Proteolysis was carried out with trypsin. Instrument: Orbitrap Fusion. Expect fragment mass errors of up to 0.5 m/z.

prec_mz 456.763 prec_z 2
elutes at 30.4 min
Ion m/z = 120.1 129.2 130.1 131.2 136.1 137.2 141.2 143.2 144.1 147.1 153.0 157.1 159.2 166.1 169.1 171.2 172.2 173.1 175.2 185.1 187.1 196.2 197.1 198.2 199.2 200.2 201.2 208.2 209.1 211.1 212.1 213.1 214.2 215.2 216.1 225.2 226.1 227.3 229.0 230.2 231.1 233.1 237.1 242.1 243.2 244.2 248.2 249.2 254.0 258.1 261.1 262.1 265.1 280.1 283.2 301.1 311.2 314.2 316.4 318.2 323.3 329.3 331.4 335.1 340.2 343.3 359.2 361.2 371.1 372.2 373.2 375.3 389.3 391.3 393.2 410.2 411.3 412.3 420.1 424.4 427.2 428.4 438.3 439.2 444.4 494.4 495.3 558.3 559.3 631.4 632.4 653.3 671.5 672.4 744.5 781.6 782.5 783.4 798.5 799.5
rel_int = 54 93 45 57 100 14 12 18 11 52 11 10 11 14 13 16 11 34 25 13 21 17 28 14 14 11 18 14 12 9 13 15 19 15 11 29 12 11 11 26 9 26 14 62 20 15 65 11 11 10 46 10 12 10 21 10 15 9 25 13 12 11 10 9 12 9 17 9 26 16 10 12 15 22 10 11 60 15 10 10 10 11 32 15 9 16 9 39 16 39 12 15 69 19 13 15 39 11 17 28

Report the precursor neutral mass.
911.511 Da, i.e. (m/z − 1.00728) × 2.

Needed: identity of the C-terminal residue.
Lysine, i.e. K.

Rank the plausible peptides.
#1 IQLFYTK (99%)

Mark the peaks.
120.1  imm. F
129.2  y1-H2O
136.1  imm. Y
147.1  y1
214.2  a2
225.2  b2-NH3
230.2  y2-H2O
242.1  b2
248.2  y2
393.2  y3-H2O
411.3  y3
412.3  y3 13C
558.3  y4
559.3  y4 13C
671.5  y5
672.4  y5 13C
799.5  y6

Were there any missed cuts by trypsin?
Zero.